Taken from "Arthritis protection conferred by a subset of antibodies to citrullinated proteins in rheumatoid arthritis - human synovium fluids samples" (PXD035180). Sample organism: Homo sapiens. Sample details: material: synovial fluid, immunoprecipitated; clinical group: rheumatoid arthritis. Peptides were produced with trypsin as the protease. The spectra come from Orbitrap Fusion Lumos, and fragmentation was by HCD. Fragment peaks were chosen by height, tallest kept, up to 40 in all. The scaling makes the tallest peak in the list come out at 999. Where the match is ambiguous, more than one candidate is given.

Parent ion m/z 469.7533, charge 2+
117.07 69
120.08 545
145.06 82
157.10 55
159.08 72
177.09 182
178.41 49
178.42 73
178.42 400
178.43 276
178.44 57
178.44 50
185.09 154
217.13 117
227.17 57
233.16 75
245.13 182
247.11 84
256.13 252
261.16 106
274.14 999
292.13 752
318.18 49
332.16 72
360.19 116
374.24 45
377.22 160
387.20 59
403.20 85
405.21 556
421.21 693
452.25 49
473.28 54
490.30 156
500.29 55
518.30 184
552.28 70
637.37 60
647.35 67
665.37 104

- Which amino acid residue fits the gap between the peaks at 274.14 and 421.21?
  For a gap of 147.07, the match is phenylalanine (F), with residue mass 147.07.

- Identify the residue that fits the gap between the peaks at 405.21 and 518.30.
  It works out to 113.09, which fits leucine or isoleucine (L/I) (residue mass 113.08).

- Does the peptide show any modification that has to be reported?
  Modifications to report: none.

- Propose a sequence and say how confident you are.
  {"SGFLIFPSA": "firm"}

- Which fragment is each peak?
  117.07 [a2+], 120.08 [immonium F], 145.06 [b2+], 157.10 [int. PS-CO], 159.08 [y2-H2O+], 177.09 [y2+], 185.09 [int. PS], 217.13 [int. FP-CO], 227.17 [int. LI], 233.16 [int. FL-CO], 245.13 [int. FP], 256.13 [y3-H2O+], 261.16 [int. FL], 274.14 [y3+], 292.13 [b3+], 318.18 [int. GFL], 332.16 [int. FPS], 374.24 [int. FLI], 377.22 [a4+], 387.20 [b4-H2O+], 403.20 [y4-H2O+], 405.21 [b4+], 421.21 [y4+], 490.30 [a5+], 500.29 [b5-H2O+], 518.30 [b5+], 637.37 [a6+], 647.35 [b6-H2O+], 665.37 [b6+]

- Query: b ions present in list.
  b2, b3, b4, b5 and b6.

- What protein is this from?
  Complement C1q subcomponent subunit A (C1QA, P02745), residues 237 to 245.

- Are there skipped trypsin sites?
  There are none.

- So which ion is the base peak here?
  The m/z 274.14 peak is y3+, meaning the last 3 residues (PSA), charge 1+.